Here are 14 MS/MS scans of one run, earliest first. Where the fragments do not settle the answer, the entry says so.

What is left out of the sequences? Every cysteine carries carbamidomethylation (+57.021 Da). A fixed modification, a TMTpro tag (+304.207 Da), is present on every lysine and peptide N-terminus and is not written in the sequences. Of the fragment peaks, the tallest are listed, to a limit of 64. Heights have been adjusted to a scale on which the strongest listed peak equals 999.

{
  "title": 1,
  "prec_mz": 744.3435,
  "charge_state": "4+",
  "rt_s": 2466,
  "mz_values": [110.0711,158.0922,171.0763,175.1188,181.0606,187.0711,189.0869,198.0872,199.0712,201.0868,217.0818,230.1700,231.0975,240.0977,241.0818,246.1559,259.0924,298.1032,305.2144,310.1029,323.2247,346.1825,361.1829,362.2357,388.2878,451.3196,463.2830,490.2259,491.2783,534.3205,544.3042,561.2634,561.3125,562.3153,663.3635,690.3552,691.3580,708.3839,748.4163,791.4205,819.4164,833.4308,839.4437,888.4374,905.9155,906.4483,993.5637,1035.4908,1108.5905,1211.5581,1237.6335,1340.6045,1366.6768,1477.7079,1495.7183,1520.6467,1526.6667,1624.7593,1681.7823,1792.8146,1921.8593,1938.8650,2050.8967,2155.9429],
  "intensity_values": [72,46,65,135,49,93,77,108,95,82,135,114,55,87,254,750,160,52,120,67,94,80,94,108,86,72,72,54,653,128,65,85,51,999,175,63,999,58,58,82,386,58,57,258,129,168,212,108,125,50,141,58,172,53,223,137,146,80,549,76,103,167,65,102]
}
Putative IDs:
1. GEAEQSEEEGEEEEDKAEDAR, high
Chemical formula: C107[13C]14H190N28[15N]4O54
Mass error: -0.2 ppm
Matched intensity: 83%
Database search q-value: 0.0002
Organism: Rattus norvegicus
Residues whose order the peaks leave open: none
Peak assignments:
b3	562.3153
b4	691.3580
y2	246.1559
b2	491.2783
y12	1681.7823
b5	819.4164
b6-H2O	888.4374
internal EE-H2O	241.0818
y10	1495.7183
y6	993.5637
a4	663.3635
y9	1366.6768
b6	906.4483
internal EE	259.0924
y8	1237.6335
internal SE	217.0818
y1	175.1188
y13++	905.9155
a3	534.3205
y7	1108.5905
intact tag	305.2144
b1	362.2357
b7	1035.4908
y14-H2O	1921.8593
y16	2155.9429
internal SE-H2O	199.0712
y3	361.1829
internal EG	187.0711
y5	561.2634
internal EA	201.0868
a5	791.4205
y11	1624.7593
internal SE-CO	189.0869
y13-H2O	1792.8146
a2	463.2830
y15-H2O	2050.8967
b3-H2O	544.3042
internal EDKA	748.4163
internal EE-CO	231.0975
y4	490.2259
y10-H2O	1477.7079
y1-NH3	158.0922

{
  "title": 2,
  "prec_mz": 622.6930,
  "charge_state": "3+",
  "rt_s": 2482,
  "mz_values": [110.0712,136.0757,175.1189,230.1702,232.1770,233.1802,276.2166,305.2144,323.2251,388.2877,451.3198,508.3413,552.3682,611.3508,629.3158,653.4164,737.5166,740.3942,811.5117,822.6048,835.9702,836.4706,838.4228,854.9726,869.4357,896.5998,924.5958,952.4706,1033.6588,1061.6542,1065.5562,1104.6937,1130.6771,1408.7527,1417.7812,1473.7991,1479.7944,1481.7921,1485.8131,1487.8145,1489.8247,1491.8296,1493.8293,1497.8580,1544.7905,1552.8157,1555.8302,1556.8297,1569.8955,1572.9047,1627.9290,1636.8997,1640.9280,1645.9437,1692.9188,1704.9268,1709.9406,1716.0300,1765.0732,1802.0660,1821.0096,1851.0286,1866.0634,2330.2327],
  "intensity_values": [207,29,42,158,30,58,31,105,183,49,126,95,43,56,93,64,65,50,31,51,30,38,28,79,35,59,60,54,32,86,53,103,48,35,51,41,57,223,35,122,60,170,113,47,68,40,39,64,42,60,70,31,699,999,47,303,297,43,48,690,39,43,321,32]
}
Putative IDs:
1. KLM[Oxidation]EECK, fairly high
Chemical formula: C62[13C]21H143N13[15N]6O23S2
Mass error: -0.0 ppm
Matched intensity: 13%
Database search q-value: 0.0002
Organism: Rattus norvegicus
Residues whose order the peaks leave open: L2-M3
Peak assignments:
precursor	1866.0634
y1	451.3198
intact tag	305.2144
b1	737.5166
y2	611.3508
y5-CH4SO	952.4706
y6-CH4SO	1065.5562
a2	822.6048
y3	740.3942
y4	869.4357

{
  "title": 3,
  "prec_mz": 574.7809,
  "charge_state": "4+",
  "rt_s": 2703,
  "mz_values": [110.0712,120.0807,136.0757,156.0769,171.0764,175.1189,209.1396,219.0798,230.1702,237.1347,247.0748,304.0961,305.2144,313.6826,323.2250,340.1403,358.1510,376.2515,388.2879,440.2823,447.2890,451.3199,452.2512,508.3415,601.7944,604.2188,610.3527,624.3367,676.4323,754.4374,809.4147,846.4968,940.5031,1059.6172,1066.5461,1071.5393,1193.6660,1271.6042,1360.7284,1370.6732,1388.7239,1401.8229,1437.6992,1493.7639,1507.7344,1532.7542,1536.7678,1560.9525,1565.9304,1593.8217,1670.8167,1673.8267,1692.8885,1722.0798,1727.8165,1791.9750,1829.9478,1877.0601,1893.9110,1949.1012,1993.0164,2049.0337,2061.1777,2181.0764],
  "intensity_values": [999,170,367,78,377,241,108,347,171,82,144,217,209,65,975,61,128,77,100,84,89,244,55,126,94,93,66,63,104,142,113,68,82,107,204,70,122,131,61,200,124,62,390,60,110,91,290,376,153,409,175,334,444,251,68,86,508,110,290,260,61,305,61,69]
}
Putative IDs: unidentified

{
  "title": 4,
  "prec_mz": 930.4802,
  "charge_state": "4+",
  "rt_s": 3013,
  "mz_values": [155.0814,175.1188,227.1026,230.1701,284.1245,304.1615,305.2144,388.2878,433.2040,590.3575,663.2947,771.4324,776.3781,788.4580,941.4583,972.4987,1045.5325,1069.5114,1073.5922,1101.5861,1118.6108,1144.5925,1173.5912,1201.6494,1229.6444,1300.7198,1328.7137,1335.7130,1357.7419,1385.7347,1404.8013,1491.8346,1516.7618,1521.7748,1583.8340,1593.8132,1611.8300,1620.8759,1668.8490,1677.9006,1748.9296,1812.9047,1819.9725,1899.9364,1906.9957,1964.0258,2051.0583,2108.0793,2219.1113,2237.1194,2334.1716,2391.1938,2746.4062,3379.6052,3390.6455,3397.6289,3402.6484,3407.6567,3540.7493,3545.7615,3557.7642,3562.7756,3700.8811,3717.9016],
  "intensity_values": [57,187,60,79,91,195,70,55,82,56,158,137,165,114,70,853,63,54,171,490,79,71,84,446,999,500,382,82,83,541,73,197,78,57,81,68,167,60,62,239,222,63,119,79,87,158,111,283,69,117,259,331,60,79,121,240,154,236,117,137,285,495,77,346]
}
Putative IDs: no reliable match

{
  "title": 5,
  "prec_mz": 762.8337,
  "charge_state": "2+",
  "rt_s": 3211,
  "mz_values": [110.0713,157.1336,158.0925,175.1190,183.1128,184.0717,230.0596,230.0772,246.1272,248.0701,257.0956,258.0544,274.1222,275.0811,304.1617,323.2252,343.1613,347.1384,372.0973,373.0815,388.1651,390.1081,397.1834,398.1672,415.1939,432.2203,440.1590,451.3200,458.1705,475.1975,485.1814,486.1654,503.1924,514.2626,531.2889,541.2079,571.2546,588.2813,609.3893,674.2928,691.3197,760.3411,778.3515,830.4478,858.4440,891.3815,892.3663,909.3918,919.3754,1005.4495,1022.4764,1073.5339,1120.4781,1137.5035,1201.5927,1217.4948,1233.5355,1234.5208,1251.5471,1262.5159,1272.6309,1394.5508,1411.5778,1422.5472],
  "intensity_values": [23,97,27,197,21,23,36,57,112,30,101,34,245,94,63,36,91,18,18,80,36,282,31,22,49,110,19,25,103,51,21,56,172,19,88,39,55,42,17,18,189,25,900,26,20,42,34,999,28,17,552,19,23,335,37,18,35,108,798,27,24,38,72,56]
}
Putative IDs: unidentified

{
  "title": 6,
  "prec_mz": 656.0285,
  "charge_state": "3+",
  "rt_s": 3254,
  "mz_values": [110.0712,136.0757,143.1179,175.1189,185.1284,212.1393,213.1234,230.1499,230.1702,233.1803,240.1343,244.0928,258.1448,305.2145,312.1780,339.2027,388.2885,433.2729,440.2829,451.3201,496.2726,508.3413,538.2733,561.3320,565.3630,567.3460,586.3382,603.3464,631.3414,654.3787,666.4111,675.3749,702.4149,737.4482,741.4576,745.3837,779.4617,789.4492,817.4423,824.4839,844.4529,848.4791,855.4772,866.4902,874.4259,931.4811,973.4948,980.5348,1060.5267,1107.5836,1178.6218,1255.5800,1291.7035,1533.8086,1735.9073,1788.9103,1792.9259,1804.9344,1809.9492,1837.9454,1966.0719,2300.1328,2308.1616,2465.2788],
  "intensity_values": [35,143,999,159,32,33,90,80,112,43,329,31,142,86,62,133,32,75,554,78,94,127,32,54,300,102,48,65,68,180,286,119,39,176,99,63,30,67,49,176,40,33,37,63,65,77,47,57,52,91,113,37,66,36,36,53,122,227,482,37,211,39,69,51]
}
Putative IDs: unassigned

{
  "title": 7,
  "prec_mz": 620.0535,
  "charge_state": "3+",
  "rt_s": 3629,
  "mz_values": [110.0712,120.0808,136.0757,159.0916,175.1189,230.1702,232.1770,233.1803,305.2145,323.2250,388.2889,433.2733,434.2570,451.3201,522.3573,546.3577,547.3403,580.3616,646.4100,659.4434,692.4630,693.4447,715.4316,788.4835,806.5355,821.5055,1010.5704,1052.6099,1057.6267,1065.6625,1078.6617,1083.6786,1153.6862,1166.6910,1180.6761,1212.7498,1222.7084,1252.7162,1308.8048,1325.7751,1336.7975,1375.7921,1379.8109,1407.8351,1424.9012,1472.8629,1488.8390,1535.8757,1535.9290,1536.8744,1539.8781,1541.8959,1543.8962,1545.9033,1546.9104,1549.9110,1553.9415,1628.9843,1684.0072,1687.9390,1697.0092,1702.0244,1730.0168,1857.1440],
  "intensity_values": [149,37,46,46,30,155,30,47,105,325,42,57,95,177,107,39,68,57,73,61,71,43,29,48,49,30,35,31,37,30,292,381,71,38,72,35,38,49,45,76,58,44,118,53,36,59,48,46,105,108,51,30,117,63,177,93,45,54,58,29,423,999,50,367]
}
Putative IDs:
1. LEVKEEAK, low
Peak assignments:
y1	451.3201
y2	522.3573
intact tag	305.2145
b3	646.4100
b2	547.3403
b6	1336.7975
b7	1407.8351
a6	1308.8048
y5	1212.7498

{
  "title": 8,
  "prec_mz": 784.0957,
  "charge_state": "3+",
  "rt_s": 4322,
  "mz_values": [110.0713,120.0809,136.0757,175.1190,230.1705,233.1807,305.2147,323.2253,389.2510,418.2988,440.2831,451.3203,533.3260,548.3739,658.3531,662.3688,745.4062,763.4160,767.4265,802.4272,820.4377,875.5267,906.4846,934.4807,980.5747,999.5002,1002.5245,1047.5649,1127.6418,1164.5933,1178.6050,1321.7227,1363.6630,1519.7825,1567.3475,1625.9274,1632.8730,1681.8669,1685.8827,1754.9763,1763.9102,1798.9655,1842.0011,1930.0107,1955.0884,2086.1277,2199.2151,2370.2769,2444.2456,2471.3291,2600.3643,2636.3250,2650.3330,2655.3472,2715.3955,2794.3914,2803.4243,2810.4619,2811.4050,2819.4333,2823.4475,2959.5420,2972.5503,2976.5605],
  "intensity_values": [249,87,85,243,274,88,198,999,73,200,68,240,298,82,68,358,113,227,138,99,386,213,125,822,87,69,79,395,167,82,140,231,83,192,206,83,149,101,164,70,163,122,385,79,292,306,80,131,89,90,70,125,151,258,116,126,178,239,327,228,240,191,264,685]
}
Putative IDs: not identified

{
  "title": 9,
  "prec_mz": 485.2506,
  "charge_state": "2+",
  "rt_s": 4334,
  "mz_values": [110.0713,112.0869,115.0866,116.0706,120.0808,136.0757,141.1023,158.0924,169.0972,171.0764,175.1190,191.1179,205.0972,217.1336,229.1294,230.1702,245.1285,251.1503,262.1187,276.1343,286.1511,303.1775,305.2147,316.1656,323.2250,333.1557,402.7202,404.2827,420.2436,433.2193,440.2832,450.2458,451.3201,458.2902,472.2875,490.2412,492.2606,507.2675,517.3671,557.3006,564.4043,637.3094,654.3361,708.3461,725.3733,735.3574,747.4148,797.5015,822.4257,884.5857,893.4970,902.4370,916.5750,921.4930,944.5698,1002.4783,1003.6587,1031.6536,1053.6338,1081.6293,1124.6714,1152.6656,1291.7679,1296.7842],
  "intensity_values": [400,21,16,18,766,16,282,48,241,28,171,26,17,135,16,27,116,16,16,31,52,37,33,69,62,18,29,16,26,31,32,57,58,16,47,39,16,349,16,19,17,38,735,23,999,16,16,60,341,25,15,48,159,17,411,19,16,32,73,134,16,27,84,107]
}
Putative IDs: unidentified

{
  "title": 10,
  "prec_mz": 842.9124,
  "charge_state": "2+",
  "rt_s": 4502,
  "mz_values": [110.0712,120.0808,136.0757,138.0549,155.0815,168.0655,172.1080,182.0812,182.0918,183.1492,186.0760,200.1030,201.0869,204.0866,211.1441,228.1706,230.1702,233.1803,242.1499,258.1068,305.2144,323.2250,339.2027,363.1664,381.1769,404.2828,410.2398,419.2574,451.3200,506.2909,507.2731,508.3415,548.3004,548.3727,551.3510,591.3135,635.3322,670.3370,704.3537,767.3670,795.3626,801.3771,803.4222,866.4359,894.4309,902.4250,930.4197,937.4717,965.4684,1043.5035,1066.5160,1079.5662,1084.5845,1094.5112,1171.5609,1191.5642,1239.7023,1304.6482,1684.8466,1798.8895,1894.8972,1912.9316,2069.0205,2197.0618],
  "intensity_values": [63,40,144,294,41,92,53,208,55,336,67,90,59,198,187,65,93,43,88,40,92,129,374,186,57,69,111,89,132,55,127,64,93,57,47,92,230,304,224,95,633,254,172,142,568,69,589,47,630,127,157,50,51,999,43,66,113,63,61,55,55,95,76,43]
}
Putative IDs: unidentified

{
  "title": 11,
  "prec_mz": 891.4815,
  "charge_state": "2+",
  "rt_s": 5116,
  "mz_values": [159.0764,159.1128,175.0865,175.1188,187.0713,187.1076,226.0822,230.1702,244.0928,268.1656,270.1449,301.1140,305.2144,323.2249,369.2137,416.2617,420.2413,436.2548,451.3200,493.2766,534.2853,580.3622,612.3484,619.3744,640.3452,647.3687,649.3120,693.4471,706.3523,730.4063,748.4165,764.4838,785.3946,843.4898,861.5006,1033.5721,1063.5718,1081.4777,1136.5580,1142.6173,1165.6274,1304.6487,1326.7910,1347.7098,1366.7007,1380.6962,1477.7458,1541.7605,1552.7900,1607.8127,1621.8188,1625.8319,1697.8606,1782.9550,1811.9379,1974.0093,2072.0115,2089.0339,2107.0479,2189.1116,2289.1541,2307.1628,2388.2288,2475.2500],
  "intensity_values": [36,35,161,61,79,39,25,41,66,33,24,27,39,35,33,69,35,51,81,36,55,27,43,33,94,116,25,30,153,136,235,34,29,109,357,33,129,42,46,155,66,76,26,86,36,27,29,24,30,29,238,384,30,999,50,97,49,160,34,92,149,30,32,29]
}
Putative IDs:
1. MGFPATTLQDIQR, fairly high
Chemical formula: C72[13C]7H129N19[15N]2O23S
Mass error: +1.0 ppm
Matched intensity: 10%
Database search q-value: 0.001
Organism: Rattus norvegicus
Residues whose order the peaks leave open: P4-D10, I11-Q12
Peak assignments:
y10	1142.6173
b3	640.3452
y3	416.2617
y1	175.1188
b1	436.2548
a3	612.3484
intact tag	305.2144
b10	1366.7007
b2	493.2766

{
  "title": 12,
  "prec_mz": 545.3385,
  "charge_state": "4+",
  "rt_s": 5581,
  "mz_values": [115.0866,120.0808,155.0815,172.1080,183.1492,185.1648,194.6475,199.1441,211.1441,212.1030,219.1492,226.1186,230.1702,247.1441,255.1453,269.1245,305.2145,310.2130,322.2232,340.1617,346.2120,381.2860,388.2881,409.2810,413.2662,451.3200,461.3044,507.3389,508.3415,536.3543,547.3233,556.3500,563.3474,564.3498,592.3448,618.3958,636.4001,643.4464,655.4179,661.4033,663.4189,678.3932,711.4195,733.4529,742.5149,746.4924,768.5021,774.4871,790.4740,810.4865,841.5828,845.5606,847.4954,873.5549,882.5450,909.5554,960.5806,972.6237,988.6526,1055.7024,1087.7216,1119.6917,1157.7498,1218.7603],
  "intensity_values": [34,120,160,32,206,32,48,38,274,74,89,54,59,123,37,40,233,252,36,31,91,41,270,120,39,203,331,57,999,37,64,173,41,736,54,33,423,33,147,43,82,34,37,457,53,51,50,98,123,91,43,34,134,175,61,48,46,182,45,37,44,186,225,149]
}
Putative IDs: no peptide assigned

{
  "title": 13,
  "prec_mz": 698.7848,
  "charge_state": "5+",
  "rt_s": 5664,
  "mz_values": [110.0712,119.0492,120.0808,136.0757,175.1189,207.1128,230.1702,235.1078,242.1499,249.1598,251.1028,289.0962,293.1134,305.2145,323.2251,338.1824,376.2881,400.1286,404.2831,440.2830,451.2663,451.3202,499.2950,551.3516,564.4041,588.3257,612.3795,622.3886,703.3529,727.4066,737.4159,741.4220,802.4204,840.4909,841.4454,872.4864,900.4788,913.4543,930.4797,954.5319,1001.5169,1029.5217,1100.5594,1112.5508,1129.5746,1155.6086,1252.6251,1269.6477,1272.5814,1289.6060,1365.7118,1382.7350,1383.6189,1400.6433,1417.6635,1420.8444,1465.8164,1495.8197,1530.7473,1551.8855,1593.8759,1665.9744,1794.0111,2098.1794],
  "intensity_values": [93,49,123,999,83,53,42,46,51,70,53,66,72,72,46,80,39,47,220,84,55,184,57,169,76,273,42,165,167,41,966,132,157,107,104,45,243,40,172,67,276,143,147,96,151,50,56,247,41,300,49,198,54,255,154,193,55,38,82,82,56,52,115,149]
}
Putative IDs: no confident match

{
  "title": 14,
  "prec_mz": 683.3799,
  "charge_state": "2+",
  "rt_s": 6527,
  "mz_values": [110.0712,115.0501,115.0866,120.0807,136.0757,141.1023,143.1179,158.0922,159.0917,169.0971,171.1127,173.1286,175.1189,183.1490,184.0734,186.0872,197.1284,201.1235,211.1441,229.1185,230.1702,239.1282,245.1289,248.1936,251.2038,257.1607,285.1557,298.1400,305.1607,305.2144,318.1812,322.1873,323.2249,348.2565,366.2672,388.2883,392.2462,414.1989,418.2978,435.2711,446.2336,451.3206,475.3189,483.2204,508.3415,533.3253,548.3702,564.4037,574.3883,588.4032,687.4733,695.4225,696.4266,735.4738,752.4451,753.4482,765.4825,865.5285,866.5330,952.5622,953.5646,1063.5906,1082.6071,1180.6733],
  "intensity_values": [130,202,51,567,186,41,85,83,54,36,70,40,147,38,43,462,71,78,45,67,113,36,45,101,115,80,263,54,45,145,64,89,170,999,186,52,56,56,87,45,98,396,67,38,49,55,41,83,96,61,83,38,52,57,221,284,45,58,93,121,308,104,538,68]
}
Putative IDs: unidentified

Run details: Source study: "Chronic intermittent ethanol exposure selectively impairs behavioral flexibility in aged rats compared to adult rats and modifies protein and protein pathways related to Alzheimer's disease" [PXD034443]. The sample analysed here came from Rattus norvegicus. Experimental condition: material: hippocampus; time: young adult (8 weeks old at start); tmt mix: ethanol gavage and water gavage rats; fraction: 9. Proteolysis was carried out with trypsin. The mass spectrometer was Q Exactive HF.